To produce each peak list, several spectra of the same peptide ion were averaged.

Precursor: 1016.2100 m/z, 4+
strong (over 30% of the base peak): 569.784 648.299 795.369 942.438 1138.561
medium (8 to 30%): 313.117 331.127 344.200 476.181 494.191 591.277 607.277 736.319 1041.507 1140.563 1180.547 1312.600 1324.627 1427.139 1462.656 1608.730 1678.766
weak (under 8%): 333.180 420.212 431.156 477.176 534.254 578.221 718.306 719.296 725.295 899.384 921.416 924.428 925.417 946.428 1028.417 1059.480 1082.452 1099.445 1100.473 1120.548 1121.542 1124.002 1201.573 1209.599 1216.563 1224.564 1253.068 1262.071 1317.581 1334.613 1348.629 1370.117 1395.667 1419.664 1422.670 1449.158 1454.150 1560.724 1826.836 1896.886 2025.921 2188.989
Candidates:
* NDTYLEYEAFAKKDWFDFYGYADAPVFFGGNSDAK - 99%
Mods: none
Chemical formula: C192H253N41O58
Monoisotopic mass: 4060.8108 Da
Share of listed intensity explained: 78%
Bonds covered: 18 of 34
From protein: Nucleoside-specific channel-forming protein Tsx (tsx, P0A927)
Protein positions: 55-89
Residues the ladder does not order: N1-T3, E8-A11, K12-Y21, D33-K35
Interpreted peaks:
942.438  y9
648.299  y7
1138.561  y11
795.369  y8
569.784  y11 2+
1041.507  y10
591.277  y6
313.117  b3-H2O
1427.139  b23 2+
476.181  b4-H2O
331.127  b3
1462.656  b24 2+
344.200  int(PVF)
736.319  b6
1324.627  y13
607.277  b5
494.191  b4
1209.599  y12
420.212  y4
477.176  b4-H2O isotope
1121.542  y11-NH3
534.254  y5
899.384  b7
718.306  b6-H2O
719.296  b6-NH3
1317.581  b11
1454.150  b24-NH3 2+
333.180  y3
925.417  y9-NH3
1395.667  y14
1560.724  b26 2+
1120.548  y11-H2O
924.428  y9-H2O

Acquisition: Taxonomy: Escherichia coli. Peptides were fragmented with HCD.